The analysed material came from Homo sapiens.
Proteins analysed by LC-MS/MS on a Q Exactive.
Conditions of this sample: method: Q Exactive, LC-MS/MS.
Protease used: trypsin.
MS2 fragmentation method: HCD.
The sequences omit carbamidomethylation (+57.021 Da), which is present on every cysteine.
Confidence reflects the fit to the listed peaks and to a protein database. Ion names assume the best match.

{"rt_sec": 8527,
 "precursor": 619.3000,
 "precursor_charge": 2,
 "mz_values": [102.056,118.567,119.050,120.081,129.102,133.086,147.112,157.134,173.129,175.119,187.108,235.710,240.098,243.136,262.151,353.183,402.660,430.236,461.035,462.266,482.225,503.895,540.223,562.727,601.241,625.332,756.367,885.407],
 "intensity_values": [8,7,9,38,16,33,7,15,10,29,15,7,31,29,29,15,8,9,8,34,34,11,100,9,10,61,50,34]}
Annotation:
175.119 → y1 +R
262.151 → y2 +S
462.266 → y4 +SI
625.332 → y5 +Y
756.367 → y6 +M
885.407 → y7 +E
240.098 → b2 +(pyro)-QQ
353.183 → b3 +L
482.225 → b4 +E
243.136 → int(LE)
102.056 → immonium E
First choice: (pyro)-QQLEMYSISR
Estimated confidence: secure
Calculated mass: 1236.5809 Da
Error: +3.7 ppm
Intensity explained: 53%
Organism: Homo sapiens
Measured neutral mass: 1236.585 Da